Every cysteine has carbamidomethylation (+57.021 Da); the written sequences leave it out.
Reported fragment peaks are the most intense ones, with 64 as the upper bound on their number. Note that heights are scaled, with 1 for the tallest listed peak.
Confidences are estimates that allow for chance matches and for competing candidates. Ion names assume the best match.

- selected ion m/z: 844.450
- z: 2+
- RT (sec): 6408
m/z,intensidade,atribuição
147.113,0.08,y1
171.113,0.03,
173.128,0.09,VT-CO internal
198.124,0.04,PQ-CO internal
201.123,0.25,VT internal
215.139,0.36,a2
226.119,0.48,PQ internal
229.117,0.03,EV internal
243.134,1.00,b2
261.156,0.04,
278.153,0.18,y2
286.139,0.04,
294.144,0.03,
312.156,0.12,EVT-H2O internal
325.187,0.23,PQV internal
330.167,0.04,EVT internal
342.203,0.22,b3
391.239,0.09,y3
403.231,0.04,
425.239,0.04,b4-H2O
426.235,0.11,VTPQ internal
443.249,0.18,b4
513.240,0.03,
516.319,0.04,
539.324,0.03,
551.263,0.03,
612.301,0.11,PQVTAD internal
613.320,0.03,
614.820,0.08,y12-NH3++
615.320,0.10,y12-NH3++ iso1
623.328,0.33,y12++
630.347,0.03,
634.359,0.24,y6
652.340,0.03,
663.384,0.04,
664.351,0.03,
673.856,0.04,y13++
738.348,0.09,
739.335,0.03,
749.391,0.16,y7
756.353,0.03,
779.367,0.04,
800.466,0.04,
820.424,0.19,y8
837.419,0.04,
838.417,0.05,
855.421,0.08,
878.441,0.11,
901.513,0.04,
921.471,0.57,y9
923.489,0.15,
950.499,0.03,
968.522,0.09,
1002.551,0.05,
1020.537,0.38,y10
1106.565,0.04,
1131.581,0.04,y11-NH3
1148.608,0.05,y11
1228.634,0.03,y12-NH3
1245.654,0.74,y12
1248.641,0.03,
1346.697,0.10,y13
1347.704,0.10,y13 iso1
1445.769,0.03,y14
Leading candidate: LEVTPQVTADGSVIMK
Confidence: near certain
Could also be: nothing close
Modified residues: none | Monoisotopic mass: 1686.8862 Da | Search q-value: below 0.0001 | Residues the ladder does not order: L1-E2, G11-V13

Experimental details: Sample conditions: organism: Bdellovibrio bacteriovorus; material: cells; extract: whole cell extract; method: Q Exactive, HCD, 120 min gradient. Protease used: trypsin. The data were collected using HCD fragmentation.